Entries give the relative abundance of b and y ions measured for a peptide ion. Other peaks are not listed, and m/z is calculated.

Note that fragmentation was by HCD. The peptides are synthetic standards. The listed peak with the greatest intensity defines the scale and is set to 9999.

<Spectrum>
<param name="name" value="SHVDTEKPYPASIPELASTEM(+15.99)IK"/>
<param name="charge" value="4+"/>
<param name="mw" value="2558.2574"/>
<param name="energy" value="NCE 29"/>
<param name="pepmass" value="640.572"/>
<mz_values>147.113 225.098 260.197 324.167 362.681 407.232 409.200 439.194 454.742 529.251 536.275 540.241 551.270 567.789 612.644 613.296 637.323 656.812 669.284 713.354 724.355 761.880 795.392 797.379 826.402 882.944 908.476 918.462 1037.518 1057.495 1134.571 1225.585 1312.617 1425.701</mz_values>
<intensity_values>1233 4245 411 2054 548 685 411 959 411 1096 2192 411 411 7123 411 2054 3012 7533 1781 9589 9999 411 7944 2192 8627 959 3152 411 1096 959 1644 274 411 1644</intensity_values>
<ann>"y1" "b2" "y2" "b3" "y6++" "y3" "b11+++" "b4" "y8++" "b9++" "y4" "b5" "b15+++" "y10++" "b17+++" "b11++" "y5" "b12++" "b6" "b13++" "y6" "b14++" "y7" "b7" "b15++" "b16++" "y8" "b17++" "y9" "b9" "y10" "b11" "b12" "b13"</ann>
</Spectrum>

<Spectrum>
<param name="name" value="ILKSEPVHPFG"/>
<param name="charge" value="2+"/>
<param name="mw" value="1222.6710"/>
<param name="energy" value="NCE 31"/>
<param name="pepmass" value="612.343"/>
<mz_values>223.108 227.175 320.160 442.302 452.766 457.219 499.259 555.801 571.345 653.341 767.466 782.383 869.415 904.525 997.510 1110.594</mz_values>
<intensity_values>1500 1899 9999 1100 500 1400 6201 1899 900 4099 500 1000 8598 4299 6801 1000</intensity_values>
<ann>"y2" "b2" "y3" "b4" "b8++" "y4" "y9++" "y10++" "b5" "y6" "b7" "y7" "y8" "b8" "y9" "y10"</ann>
</Spectrum>

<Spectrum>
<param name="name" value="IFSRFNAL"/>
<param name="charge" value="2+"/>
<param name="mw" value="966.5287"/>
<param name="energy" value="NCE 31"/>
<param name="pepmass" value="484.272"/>
<mz_values>132.102 203.139 261.160 348.192 504.293 620.352 651.361 707.383 765.404 836.441 854.452</mz_values>
<intensity_values>1500 600 800 400 400 500 300 9999 1800 1700 8598</intensity_values>
<ann>"y1" "y2" "b2" "b3" "b4" "y5" "b5" "y6" "b6" "b7" "y7"</ann>
</Spectrum>

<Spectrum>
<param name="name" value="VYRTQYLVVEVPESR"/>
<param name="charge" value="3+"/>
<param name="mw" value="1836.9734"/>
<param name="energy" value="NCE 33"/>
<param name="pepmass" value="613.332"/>
<mz_values>175.119 244.627 262.151 294.161 324.677 391.194 406.208 419.240 462.751 488.246 512.285 520.288 587.315 648.346 716.357 811.410 815.426 869.960 914.494 924.494 1023.562 1027.578 1122.631 1251.673</mz_values>
<intensity_values>600 1700 3000 200 300 500 800 300 1200 9999 700 200 4799 1500 5898 3701 5497 200 2400 4599 3501 200 500 1000</intensity_values>
<ann>"y1" "y4++" "y2" "y5++" "b5++" "y3" "b6++" "b3" "b7++" "y4" "b8++" "b4" "y5" "b5" "y6" "b6" "y7" "y14++" "y8" "b7" "b8" "y9" "b9" "b10"</ann>
</Spectrum>

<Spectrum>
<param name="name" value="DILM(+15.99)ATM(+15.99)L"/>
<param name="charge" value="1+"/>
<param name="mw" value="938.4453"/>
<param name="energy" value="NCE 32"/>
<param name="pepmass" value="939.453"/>
<mz_values>229.118 279.137 342.202 380.185 451.222 489.238 560.275 598.258 661.323 711.342 808.358</mz_values>
<intensity_values>6201 5898 9999 3999 1600 7797 3000 1700 1899 1000 400</intensity_values>
<ann>"b2" "y2" "b3" "y3" "y4" "b4" "b5" "y5" "b6" "y6" "b7"</ann>
</Spectrum>

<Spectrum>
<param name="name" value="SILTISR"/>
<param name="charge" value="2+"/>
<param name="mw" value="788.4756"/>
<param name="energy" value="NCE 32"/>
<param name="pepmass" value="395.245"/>
<mz_values>175.119 201.123 262.151 314.207 375.235 415.255 476.283 589.367</mz_values>
<intensity_values>1200 2400 600 100 1500 100 4799 9999</intensity_values>
<ann>"y1" "b2" "y2" "b3" "y3" "b4" "y4" "y5"</ann>
</Spectrum>

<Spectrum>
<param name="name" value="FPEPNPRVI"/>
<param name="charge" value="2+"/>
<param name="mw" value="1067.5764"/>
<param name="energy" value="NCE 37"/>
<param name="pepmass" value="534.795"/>
<mz_values>132.102 245.128 348.214 374.171 387.271 461.261 484.324 598.367 695.420 824.462 921.515</mz_values>
<intensity_values>200 1200 1000 500 100 200 1899 800 9999 1999 1100</intensity_values>
<ann>"y1" "b2" "y6++" "b3" "y3" "y8++" "y4" "y5" "y6" "y7" "y8"</ann>
</Spectrum>

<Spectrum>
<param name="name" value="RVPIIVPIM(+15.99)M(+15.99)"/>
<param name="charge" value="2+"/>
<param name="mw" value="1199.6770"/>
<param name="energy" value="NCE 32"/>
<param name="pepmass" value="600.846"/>
<mz_values>166.053 256.177 313.089 339.737 388.263 426.173 466.314 523.225 579.398 622.294 678.466 775.519 888.603 1035.638</mz_values>
<intensity_values>2099 300 5297 300 400 300 600 5297 2400 700 9999 200 2900 1000</intensity_values>
<ann>"y1" "b2" "y2" "b6++" "b7++" "y3" "b4" "y4" "b5" "y5" "b6" "b7" "b8" "b9"</ann>
</Spectrum>

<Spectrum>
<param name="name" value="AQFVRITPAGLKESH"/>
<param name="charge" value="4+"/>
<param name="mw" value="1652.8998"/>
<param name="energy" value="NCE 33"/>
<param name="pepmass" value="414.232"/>
<mz_values>156.077 200.103 243.109 250.627 307.169 335.680 347.171 358.216 371.198 372.151 403.563 419.725 428.259 436.586 470.248 485.609 500.246 528.295 602.341 604.841 613.330 654.375 670.352 706.406 727.909 741.389 838.442</mz_values>
<intensity_values>9999 3300 4599 900 800 1600 200 300 600 2900 400 3798 700 900 300 5200 4399 200 200 200 900 400 3701 200 200 1999 1500</intensity_values>
<ann>"y1" "b2" "y2" "y4++" "y5++" "y6++" "b3" "b6++" "y7++" "y3" "y11+++" "y8++" "b12+++" "y12+++" "y9++" "y13+++" "y4" "y14+++" "b5" "y11++" "y5" "y12++" "y6" "b13++" "y13++" "y7" "y8"</ann>
</Spectrum>